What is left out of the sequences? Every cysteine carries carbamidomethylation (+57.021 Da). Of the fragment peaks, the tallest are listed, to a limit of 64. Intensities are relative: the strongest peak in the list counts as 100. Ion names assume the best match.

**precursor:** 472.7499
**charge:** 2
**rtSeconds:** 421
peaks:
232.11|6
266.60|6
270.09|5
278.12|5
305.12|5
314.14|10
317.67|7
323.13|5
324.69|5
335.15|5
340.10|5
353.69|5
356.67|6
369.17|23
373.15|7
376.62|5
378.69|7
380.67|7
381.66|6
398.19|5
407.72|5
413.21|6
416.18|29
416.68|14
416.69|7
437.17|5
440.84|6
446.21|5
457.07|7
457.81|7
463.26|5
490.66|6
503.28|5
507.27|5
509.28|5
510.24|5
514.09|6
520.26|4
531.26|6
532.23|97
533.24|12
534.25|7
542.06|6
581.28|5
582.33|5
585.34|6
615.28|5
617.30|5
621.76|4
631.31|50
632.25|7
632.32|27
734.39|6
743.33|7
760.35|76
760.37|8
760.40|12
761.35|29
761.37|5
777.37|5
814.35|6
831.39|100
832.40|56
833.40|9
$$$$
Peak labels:
y2: 232.11
b3: 314.14
y3: 369.17
b4: 413.21
y7^2+: 416.18
y4: 532.23
y4 13C: 533.24
y5: 631.31
y5 13C: 632.25
y6-NH3: 743.33
y6: 760.35
y7-NH3: 814.35
y7: 831.39
y7 13C: 832.40
First choice: IAEVYHGR, confident, 99%
Mods: none
Calculated monoisotopic mass: 943.4876 Da
Precursor mass error: -2.5 ppm
Backbone bonds with an ion: 6 of 7
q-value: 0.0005

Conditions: The sample material stems from Euglena gracilis. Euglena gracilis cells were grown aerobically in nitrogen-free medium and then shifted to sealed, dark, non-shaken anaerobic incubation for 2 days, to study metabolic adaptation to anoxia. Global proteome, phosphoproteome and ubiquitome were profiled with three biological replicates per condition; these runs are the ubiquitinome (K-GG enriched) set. Conditions of this sample: strain: NIES-48; material: cells; treatment: anaerobic (sealed, dark, no shaking, 2 days); medium: nitrogen-free modified Cramer-Myers medium pH 3.5; extract: K-epsilon-GG ubiquitin remnant peptide enrichment; method: timsTOF HT, 60 min gradient, DDA. Peptides were generated by digestion with trypsin. Low-resolution MS/MS; allow 0.5 m/z on fragment masses.